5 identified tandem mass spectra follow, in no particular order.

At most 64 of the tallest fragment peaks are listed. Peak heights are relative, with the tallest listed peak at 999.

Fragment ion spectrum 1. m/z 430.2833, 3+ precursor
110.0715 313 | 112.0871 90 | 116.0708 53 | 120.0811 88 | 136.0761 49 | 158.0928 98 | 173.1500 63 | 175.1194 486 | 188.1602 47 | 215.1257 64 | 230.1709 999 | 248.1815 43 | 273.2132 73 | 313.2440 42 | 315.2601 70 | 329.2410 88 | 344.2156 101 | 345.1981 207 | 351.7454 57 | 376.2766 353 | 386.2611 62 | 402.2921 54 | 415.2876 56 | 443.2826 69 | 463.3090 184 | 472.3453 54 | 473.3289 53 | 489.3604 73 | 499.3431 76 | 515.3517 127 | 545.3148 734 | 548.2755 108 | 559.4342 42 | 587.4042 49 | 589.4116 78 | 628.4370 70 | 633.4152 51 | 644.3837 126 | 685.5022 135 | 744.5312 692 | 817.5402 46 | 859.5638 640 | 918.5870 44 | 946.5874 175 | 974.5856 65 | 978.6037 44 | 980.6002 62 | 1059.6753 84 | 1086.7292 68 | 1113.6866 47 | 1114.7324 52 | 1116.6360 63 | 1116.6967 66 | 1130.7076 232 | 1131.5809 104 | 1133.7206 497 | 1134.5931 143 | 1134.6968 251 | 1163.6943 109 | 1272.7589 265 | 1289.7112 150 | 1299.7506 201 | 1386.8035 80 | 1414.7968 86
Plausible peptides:
1. [TMT6plex]-LSDVLK[TMT6plex]R	0.98
Error: +0.0 ppm
Explained intensity: 45%
Bonds covered: 5 of 6
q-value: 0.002
Species: Homo sapiens
Annotated peaks:
110.0715 313 = ? | 112.0871 90 = imm. R-17 | 116.0708 53 = ? | 120.0811 88 = ? | 136.0761 49 = ? | 158.0928 98 = y1-17 | 173.1500 63 = ? | 175.1194 486 = y1 | 188.1602 47 = ? | 215.1257 64 = ? | 230.1709 999 = intact tag | 248.1815 43 = ? | 273.2132 73 = ? | 313.2440 42 = ? | 315.2601 70 = a1 | 329.2410 88 = ? | 344.2156 101 = ? | 345.1981 207 = ? | 351.7454 57 = ? | 376.2766 353 = ? | 386.2611 62 = ? | 402.2921 54 = a2 | 415.2876 56 = ? | 443.2826 69 = ? | 463.3090 184 = ? | 472.3453 54 = ? | 473.3289 53 = ? | 489.3604 73 = ? | 499.3431 76 = ? | 515.3517 127 = y2-17 | 545.3148 734 = b3 | 548.2755 108 = ? | 559.4342 42 = ? | 587.4042 49 = ? | 589.4116 78 = ? | 628.4370 70 = y3-17 | 633.4152 51 = ? | 644.3837 126 = b4 | 685.5022 135 = ? | 744.5312 692 = y4 | 817.5402 46 = ? | 859.5638 640 = y5 | 918.5870 44 = ? | 946.5874 175 = y6 | 974.5856 65 = ? | 978.6037 44 = ? | 980.6002 62 = ? | 1059.6753 84 = ? | 1086.7292 68 = a6 | 1113.6866 47 = ? | 1114.7324 52 = b6 | 1116.6360 63 = ? | 1116.6967 66 = ? | 1130.7076 232 = ? | 1131.5809 104 = ? | 1133.7206 497 = ? | 1134.5931 143 = ? | 1134.6968 251 = ? | 1163.6943 109 = ? | 1272.7589 265 = ? | 1289.7112 150 = ? | 1299.7506 201 = ? | 1386.8035 80 = ? | 1414.7968 86 = ?

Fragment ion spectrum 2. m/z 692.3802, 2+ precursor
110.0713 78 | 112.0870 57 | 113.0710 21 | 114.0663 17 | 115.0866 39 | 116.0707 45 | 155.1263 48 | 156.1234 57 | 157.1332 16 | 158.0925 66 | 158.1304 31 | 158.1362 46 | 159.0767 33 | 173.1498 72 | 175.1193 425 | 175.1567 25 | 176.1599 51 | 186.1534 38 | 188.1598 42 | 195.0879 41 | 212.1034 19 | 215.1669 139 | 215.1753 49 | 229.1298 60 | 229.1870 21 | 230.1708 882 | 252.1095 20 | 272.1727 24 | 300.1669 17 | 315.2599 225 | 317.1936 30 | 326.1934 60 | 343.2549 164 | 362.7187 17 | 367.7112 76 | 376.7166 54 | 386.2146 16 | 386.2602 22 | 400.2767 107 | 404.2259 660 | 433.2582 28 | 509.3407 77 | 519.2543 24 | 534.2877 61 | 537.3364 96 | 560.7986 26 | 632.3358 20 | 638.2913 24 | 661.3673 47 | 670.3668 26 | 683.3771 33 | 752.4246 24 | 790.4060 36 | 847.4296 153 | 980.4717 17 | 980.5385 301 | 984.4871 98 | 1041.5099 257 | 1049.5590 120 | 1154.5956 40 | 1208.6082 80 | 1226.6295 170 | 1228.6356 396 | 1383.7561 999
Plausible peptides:
1. [TMT6plex]-IGHGGTLDSAAR	0.99
Error: -0.8 ppm
Explained intensity: 76%
Bonds covered: 9 of 11
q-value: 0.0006
Species: Homo sapiens
Annotated peaks:
110.0713 78 = imm. H | 112.0870 57 = imm. R-17 | 113.0710 21 = ? | 114.0663 17 = ? | 115.0866 39 = ? | 116.0707 45 = ? | 155.1263 48 = ? | 156.1234 57 = ? | 157.1332 16 = ? | 158.0925 66 = y1-17 | 158.1304 31 = ? | 158.1362 46 = ? | 159.0767 33 = int(GT) | 173.1498 72 = ? | 175.1193 425 = y1 | 175.1567 25 = ? | 176.1599 51 = ? | 186.1534 38 = ? | 188.1598 42 = ? | 195.0879 41 = int(GH) | 212.1034 19 = ? | 215.1669 139 = ? | 215.1753 49 = ? | 229.1298 60 = y2-17 | 229.1870 21 = ? | 230.1708 882 = intact tag | 252.1095 20 = int(GHG) | 272.1727 24 = ? | 300.1669 17 = y3-17 | 315.2599 225 = a1 | 317.1936 30 = y3 | 326.1934 60 = ? | 343.2549 164 = b1 | 362.7187 17 = ? | 367.7112 76 = b6-18^2 | 376.7166 54 = b6^2 | 386.2146 16 = y4-18 | 386.2602 22 = ? | 400.2767 107 = b2 | 404.2259 660 = y4 | 433.2582 28 = b7^2 | 509.3407 77 = a3 | 519.2543 24 = y5 | 534.2877 61 = b9^2 | 537.3364 96 = b3 | 560.7986 26 = b10-18^2 | 632.3358 20 = y6 | 638.2913 24 = ? | 661.3673 47 = ? | 670.3668 26 = ? | 683.3771 33 = precursor-18^2 | 752.4246 24 = b6 | 790.4060 36 = y8 | 847.4296 153 = y9 | 980.4717 17 = ? | 980.5385 301 = b8 | 984.4871 98 = y10 | 1041.5099 257 = y11 | 1049.5590 120 = b9-18 | 1154.5956 40 = ? | 1208.6082 80 = ? | 1226.6295 170 = ? | 1228.6356 396 = ? | 1383.7561 999 = precursor

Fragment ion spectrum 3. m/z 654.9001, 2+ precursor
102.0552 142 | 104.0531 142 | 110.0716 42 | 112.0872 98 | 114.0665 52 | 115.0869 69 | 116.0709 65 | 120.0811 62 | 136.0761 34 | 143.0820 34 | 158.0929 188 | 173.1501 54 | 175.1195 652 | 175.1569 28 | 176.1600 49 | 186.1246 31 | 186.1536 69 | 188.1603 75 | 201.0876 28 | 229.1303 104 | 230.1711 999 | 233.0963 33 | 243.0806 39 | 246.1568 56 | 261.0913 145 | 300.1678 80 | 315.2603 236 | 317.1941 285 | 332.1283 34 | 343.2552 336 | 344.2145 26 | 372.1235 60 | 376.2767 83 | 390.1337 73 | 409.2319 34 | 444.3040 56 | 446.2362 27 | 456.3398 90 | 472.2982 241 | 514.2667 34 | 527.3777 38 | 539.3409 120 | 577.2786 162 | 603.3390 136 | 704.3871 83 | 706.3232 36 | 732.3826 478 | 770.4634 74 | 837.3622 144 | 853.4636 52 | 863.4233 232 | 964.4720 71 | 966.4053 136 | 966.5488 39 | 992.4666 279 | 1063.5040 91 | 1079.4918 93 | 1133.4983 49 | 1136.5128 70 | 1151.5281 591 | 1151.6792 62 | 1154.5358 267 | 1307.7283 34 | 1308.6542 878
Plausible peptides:
1. [TMT6plex]-LIAQDYK[TMT6plex]	0.85
2. [TMT6plex]-LLAQDYK[TMT6plex]	0.05
I/L variants: identical fragment masses.
Error: +0.1 ppm
Explained intensity: 23%
Bonds covered: 5 of 6
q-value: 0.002
Annotated peaks (best match):
102.0552 142 = ? | 104.0531 142 = ? | 110.0716 42 = ? | 112.0872 98 = ? | 114.0665 52 = ? | 115.0869 69 = ? | 116.0709 65 = ? | 120.0811 62 = ? | 136.0761 34 = imm. Y | 143.0820 34 = ? | 158.0929 188 = ? | 173.1501 54 = ? | 175.1195 652 = ? | 175.1569 28 = ? | 176.1600 49 = ? | 186.1246 31 = ? | 186.1536 69 = ? | 188.1603 75 = ? | 201.0876 28 = ? | 229.1303 104 = ? | 230.1711 999 = intact tag | 233.0963 33 = ? | 243.0806 39 = ? | 246.1568 56 = ? | 261.0913 145 = ? | 300.1678 80 = ? | 315.2603 236 = a1 | 317.1941 285 = ? | 332.1283 34 = ? | 343.2552 336 = b1 | 344.2145 26 = ? | 372.1235 60 = ? | 376.2767 83 = y1 | 390.1337 73 = ? | 409.2319 34 = ? | 444.3040 56 = ? | 446.2362 27 = ? | 456.3398 90 = b2 | 472.2982 241 = ? | 514.2667 34 = ? | 527.3777 38 = b3 | 539.3409 120 = y2 | 577.2786 162 = ? | 603.3390 136 = ? | 704.3871 83 = ? | 706.3232 36 = ? | 732.3826 478 = ? | 770.4634 74 = b5 | 837.3622 144 = ? | 853.4636 52 = y5 | 863.4233 232 = ? | 964.4720 71 = ? | 966.4053 136 = ? | 966.5488 39 = y6 | 992.4666 279 = ? | 1063.5040 91 = ? | 1079.4918 93 = ? | 1133.4983 49 = ? | 1136.5128 70 = ? | 1151.5281 591 = ? | 1151.6792 62 = ? | 1154.5358 267 = ? | 1307.7283 34 = ? | 1308.6542 878 = ?

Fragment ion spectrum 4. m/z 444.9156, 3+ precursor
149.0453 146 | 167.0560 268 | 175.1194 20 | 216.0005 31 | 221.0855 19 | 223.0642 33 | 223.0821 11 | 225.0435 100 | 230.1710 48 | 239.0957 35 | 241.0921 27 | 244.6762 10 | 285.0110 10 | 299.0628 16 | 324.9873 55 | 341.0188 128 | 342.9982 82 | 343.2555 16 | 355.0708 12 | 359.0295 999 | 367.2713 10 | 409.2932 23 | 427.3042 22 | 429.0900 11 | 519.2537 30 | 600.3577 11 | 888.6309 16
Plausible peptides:
1. [TMT6plex]-LQETLSAADR	0.90
Error: +0.1 ppm
Explained intensity: 6%
Bonds covered: 4 of 9
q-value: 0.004
Species: Homo sapiens
Annotated peaks:
149.0453 146 = ? | 167.0560 268 = ? | 175.1194 20 = y1 | 216.0005 31 = ? | 221.0855 19 = ? | 223.0642 33 = ? | 223.0821 11 = ? | 225.0435 100 = ? | 230.1710 48 = intact tag | 239.0957 35 = ? | 241.0921 27 = ? | 244.6762 10 = ? | 285.0110 10 = ? | 299.0628 16 = ? | 324.9873 55 = ? | 341.0188 128 = ? | 342.9982 82 = ? | 343.2555 16 = b1 | 355.0708 12 = ? | 359.0295 999 = ? | 367.2713 10 = ? | 409.2932 23 = ? | 427.3042 22 = ? | 429.0900 11 = ? | 519.2537 30 = y5 | 600.3577 11 = b3 | 888.6309 16 = ?

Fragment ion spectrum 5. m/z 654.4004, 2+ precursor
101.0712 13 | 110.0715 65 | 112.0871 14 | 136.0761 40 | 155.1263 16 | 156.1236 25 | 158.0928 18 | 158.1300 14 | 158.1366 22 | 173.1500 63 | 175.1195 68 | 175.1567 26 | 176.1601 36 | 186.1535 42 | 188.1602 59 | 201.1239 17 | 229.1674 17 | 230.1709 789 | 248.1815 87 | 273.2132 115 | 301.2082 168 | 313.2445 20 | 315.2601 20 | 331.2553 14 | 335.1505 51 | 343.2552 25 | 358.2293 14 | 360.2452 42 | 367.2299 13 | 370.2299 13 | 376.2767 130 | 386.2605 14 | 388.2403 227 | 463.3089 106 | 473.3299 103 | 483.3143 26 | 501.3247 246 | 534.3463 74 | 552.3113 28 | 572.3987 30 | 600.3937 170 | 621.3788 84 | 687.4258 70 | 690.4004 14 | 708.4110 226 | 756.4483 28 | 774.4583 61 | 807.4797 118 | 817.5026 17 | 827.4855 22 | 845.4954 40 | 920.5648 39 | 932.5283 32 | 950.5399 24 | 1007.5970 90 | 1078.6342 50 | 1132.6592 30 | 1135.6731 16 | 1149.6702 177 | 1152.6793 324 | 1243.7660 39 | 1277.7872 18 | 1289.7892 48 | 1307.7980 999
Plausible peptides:
1. [TMT6plex]-ASLVSSASK[TMT6plex]	0.99
Error: +0.0 ppm
Explained intensity: 72%
Bonds covered: 8 of 8
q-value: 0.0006
Species: Homo sapiens
Annotated peaks:
101.0712 13 = ? | 110.0715 65 = ? | 112.0871 14 = ? | 136.0761 40 = ? | 155.1263 16 = ? | 156.1236 25 = ? | 158.0928 18 = ? | 158.1300 14 = ? | 158.1366 22 = ? | 173.1500 63 = ? | 175.1195 68 = ? | 175.1567 26 = ? | 176.1601 36 = ? | 186.1535 42 = ? | 188.1602 59 = ? | 201.1239 17 = ? | 229.1674 17 = ? | 230.1709 789 = intact tag | 248.1815 87 = ? | 273.2132 115 = a1 | 301.2082 168 = b1 | 313.2445 20 = ? | 315.2601 20 = ? | 331.2553 14 = ? | 335.1505 51 = ? | 343.2552 25 = ? | 358.2293 14 = ? | 360.2452 42 = a2 | 367.2299 13 = ? | 370.2299 13 = b2-18 | 376.2767 130 = y1 | 386.2605 14 = ? | 388.2403 227 = b2 | 463.3089 106 = y2 | 473.3299 103 = a3 | 483.3143 26 = b3-18 | 501.3247 246 = b3 | 534.3463 74 = y3 | 552.3113 28 = ? | 572.3987 30 = a4 | 600.3937 170 = b4 | 621.3788 84 = y4 | 687.4258 70 = b5 | 690.4004 14 = y5-18 | 708.4110 226 = y5 | 756.4483 28 = b6-18 | 774.4583 61 = b6 | 807.4797 118 = y6 | 817.5026 17 = a7 | 827.4855 22 = b7-18 | 845.4954 40 = b7 | 920.5648 39 = y7 | 932.5283 32 = b8 | 950.5399 24 = ? | 1007.5970 90 = y8 | 1078.6342 50 = ? | 1132.6592 30 = ? | 1135.6731 16 = ? | 1149.6702 177 = ? | 1152.6793 324 = ? | 1243.7660 39 = ? | 1277.7872 18 = ? | 1289.7892 48 = ? | 1307.7980 999 = precursor

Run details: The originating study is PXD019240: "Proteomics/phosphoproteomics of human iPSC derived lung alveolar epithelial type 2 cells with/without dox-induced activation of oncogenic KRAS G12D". Material from Homo sapiens was analysed. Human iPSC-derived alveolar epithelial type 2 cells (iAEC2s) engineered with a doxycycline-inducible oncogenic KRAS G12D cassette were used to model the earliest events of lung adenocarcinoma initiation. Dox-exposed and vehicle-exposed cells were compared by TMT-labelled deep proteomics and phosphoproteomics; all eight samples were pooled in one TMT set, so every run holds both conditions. Proteolysis: trypsin. Measurements were performed with Q Exactive HF-X as the instrument. The peak lists were processed by MaxQuant, which moves fragments of known charge to their 1+ m/z.